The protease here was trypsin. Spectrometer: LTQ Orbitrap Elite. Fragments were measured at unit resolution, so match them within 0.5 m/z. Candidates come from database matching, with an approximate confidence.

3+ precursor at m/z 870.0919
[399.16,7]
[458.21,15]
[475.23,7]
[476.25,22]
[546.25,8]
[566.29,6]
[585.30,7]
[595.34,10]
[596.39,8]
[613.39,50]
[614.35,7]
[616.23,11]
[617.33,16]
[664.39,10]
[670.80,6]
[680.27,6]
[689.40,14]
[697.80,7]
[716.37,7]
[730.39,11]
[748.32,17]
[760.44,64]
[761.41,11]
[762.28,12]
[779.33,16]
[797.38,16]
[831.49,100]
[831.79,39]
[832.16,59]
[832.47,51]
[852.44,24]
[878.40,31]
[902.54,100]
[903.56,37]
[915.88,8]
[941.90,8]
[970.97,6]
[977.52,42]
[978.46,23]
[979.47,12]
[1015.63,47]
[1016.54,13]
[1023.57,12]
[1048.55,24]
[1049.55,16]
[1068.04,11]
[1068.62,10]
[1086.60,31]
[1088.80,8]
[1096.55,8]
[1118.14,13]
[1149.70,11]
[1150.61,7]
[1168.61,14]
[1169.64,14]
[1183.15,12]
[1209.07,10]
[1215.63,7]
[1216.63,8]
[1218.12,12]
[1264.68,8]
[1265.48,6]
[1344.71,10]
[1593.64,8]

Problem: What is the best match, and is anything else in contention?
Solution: DSGRAEYVVATDEEALAAFHTLSR - confident, 99%

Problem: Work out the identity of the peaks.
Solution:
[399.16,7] b4-NH3
[458.21,15] none
[475.23,7] none
[476.25,22] y4
[546.25,8] none
[566.29,6] none
[585.30,7] none
[595.34,10] y5-H2O
[596.39,8] none
[613.39,50] y5
[614.35,7] y5 iso1
[616.23,11] b6
[617.33,16] none
[664.39,10] none
[670.80,6] none
[680.27,6] none
[689.40,14] none
[697.80,7] b13++
[716.37,7] none
[730.39,11] y13++
[748.32,17] none
[760.44,64] y6
[761.41,11] y6 iso1
[762.28,12] b14++ or b7-NH3
[779.33,16] b7
[797.38,16] b15++
[831.49,100] y7
[831.79,39] none
[832.16,59] y23+++
[832.47,51] none
[852.44,24] none
[878.40,31] b8
[902.54,100] y8
[903.56,37] y8 iso1
[915.88,8] none
[941.90,8] none
[970.97,6] none
[977.52,42] b9
[978.46,23] b9 iso1
[979.47,12] none
[1015.63,47] y9
[1016.54,13] y9 iso1
[1023.57,12] none
[1048.55,24] b10
[1049.55,16] b10 iso1
[1068.04,11] none
[1068.62,10] y10-H2O
[1086.60,31] y10
[1088.80,8] none
[1096.55,8] none
[1118.14,13] none
[1149.70,11] b11
[1150.61,7] b11 iso1
[1168.61,14] none
[1169.64,14] none
[1183.15,12] none
[1209.07,10] b23-NH3++ or b23-H2O++
[1215.63,7] y11
[1216.63,8] none
[1218.12,12] none
[1264.68,8] b12
[1265.48,6] none
[1344.71,10] y12
[1593.64,8] b15

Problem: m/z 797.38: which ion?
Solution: Ion b15++ is the peak at m/z 797.38: the first 15 residues (DSGRAEYVVATDEEA), charge 2+.

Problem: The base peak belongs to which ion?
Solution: The ion at m/z 831.49 is y7, corresponding to the last 7 residues (AFHTLSR), charge 1+.

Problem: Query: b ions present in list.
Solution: b6, b7, b8, b9, b10, b11, b12, b13 and b15.